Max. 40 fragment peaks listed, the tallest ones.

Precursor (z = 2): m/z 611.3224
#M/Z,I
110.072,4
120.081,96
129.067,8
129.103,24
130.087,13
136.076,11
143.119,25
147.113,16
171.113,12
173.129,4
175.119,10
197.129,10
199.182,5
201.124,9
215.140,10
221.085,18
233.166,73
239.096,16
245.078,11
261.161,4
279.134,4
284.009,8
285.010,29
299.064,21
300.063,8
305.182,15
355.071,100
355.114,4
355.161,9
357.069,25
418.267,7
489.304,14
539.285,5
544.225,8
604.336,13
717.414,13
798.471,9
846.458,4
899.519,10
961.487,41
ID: FIDEIDAIGTK 0.50; FIDELDAIGTK 0.50
The I/L forms fit the peaks equally well.
Neutral mass: 1220.630 Da
Fragment assignments (first sequence):
147.113 → y1 +K
305.182 → y3 +GT
418.267 → y4 +I
489.304 → y5 +A
604.336 → y6 +D
717.414 → y7 +I
846.458 → y8 +E
961.487 → y9 +D
261.161 → b2 +FI
129.103 → y1-H2O
130.087 → y1-NH3
233.166 → a2
143.119 → IG-CO internal
171.113 → IG internal
245.078 → DE internal
120.081 → F immonium

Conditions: Origin (species): Homo sapiens. MS/MS fragmentation: HCD.